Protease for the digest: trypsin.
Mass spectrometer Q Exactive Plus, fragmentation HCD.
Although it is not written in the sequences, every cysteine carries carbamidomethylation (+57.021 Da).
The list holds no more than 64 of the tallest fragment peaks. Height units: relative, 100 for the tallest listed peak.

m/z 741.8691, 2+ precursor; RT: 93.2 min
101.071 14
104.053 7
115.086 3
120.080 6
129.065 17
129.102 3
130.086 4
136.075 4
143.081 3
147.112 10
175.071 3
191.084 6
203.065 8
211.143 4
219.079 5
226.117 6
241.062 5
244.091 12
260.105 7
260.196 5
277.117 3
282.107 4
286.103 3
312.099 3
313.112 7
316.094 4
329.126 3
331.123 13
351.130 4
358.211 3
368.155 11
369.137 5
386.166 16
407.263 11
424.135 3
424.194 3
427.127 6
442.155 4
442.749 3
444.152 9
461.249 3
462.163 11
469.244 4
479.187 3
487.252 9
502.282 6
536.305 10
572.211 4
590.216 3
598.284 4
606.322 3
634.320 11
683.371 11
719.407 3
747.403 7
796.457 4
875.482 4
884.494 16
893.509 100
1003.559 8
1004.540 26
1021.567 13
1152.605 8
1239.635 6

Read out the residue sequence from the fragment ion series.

The precursor ion (m/z 741.8691, charge 2+) has a neutral mass of 1481.724 Da.

y ladder (C-terminus first), start = water + proton (19.018):
y1 147.112: +128.094 = K
y2 260.196: +113.084 = L/I
y3 407.263: +147.067 = F
y4 536.305: +129.042 = E
y5 683.371: +147.066 = F
y6 796.457: +113.086 = L/I
y7 893.509: +97.052 = P
y8 1021.567: +128.058 = Q
y9 1152.605: +131.038 = M
y10 1239.635: +87.030 = S
From the last y ion to the whole peptide (MH+): 243.10 = possibly D + Q, or E + N, or G + W

b-ion ladder, read starting at the N-terminus, from a single proton (1.007):
b? 129.065: +128.058 = possibly Q, or A + G
b? 244.091: +115.026 = D
b? 331.123: +87.032 = S
b? 462.163: +131.040 = M
b? 590.216: +128.053 = Q

These steps get as far as [gap 128.058]DSMQPLFEFLK, leaving the gaps open. L stands for leucine or isoleucine, which have the same mass.

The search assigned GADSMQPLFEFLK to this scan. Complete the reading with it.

GA accounts for the 128.058 gap (calc. 128.059).
The peptide's calculated mass is 1481.722 Da.

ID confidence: firm
Peak identities: y1+ 147.112, y2+ 260.196, y3+ 407.263, y4+ 536.305, y5+ 683.371, y6+ 796.457, y7+ 893.509, y8+ 1021.567, y9+ 1152.605, y10+ 1239.635, b2+ 129.065, b3+ 244.091, b4+ 331.123, b5+ 462.163, b6+ 590.216, y1-H2O+ 129.102, y1-NH3+ 130.086, y8-H2O+ 1003.559, y8-NH3+ 1004.540, y8-H2O++ 502.282, b4-H2O+ 313.112, b5-H2O+ 444.152, b6-H2O+ 572.211, a2+ 101.071, internal DS-CO 175.071, internal SM-CO 191.084, internal DS 203.065, internal PL 211.143, internal SM 219.079, internal QP 226.117, internal MQ 260.105, internal FE 277.117, internal PLF 358.211, internal PLFE 487.252, internal PLFEF 634.320, internal PLFEFL 747.403, imm M 104.053, imm F 120.080